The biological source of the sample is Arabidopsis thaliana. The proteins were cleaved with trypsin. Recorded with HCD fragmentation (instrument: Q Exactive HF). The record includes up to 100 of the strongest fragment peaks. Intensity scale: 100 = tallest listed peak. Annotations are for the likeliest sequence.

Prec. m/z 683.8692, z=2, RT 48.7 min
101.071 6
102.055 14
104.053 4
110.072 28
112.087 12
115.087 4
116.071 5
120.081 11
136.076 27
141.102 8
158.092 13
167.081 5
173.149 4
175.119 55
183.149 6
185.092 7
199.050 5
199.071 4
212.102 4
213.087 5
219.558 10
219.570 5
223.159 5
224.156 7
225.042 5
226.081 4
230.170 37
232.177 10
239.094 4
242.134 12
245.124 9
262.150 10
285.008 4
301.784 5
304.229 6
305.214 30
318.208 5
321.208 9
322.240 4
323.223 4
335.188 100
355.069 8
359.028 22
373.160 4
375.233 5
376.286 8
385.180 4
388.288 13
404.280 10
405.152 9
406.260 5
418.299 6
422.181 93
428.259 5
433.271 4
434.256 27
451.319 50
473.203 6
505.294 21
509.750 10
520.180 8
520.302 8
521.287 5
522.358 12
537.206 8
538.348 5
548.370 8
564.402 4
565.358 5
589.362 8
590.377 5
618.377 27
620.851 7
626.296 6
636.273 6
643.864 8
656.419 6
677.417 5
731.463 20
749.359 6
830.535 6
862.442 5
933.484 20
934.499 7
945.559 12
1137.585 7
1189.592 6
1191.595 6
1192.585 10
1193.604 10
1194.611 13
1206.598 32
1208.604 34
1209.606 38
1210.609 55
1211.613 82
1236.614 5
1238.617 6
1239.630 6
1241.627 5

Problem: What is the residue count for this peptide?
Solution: Length: 9 residues.

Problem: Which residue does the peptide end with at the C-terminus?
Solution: Arginine, symbol R.

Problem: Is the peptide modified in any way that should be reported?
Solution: Yes, as follows: a TMTpro tag on the N-terminus, deamidation on N6 and carbamidomethylation on C7.

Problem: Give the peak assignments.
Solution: 175.12 [y1], 262.15 [y2], 422.18 [y3], 537.21 [y4], 636.27 [y5], 749.36 [y6], 862.44 [y7], 933.48 [y8], 434.26 [b1], 505.29 [b2], 618.38 [b3], 731.46 [b4], 830.54 [b5], 945.56 [b6], 158.09 [y1-NH3], 245.12 [y2-NH3], 405.15 [y3-NH3], 520.18 [y4-NH3], 406.26 [a1], 590.38 [a3], 102.06 [immonium E], 112.09 [immonium R-NH3], 305.21 [tag ion]

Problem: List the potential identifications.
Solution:
#1 [TMTpro]-EAILVN[Deamidated]C[Carbamidomethyl]SR (confident)

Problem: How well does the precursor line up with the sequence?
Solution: The calculated m/z comes out at 683.8696, for an error of -0.6 ppm.

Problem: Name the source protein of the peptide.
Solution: Glycerate dehydrogenase HPR, peroxisomal (HPR, Q9C9W5), residues 265 to 273; the same sequence is also encoded elsewhere (other genes: 2).

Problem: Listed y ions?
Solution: y1, y2, y3, y4, y5, y6, y7 and y8.